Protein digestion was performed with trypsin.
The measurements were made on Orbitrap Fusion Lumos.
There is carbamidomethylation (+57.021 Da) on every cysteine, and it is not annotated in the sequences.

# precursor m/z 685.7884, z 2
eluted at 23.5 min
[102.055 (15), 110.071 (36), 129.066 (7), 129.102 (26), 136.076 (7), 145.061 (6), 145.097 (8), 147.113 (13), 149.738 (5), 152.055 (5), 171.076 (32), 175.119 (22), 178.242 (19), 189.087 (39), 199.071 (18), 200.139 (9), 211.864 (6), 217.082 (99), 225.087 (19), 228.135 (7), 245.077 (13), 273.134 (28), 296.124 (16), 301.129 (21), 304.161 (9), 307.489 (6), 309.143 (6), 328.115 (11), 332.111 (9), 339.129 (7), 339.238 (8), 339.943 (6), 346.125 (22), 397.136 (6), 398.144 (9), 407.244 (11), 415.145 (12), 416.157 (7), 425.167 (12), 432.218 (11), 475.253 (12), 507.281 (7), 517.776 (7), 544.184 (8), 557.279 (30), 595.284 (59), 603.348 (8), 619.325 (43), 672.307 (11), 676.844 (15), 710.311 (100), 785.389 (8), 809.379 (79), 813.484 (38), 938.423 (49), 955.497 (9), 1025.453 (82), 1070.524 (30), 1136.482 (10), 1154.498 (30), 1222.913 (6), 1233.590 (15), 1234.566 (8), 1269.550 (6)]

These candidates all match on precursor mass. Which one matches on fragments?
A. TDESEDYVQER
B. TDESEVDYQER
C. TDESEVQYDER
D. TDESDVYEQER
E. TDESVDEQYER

B, TDESEVDYQER.

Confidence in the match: secure, 99%
Fragment ions:
m/z 710.311: y5
m/z 217.082: b2
m/z 1025.453: y8
m/z 809.379: y6
m/z 595.284: y4
m/z 938.423: y7
m/z 189.087: a2
m/z 1154.498: y9
m/z 175.119: y1
m/z 346.125: b3
m/z 199.071: b2-H2O
m/z 102.055: immonium E
m/z 245.077: internal DE
m/z 415.145: b4-H2O
m/z 328.115: b3-H2O
m/z 432.218: y3
m/z 1136.482: y9-H2O
m/z 332.111: internal DES
m/z 304.161: y2
m/z 544.184: b5-H2O
m/z 136.076: immonium Y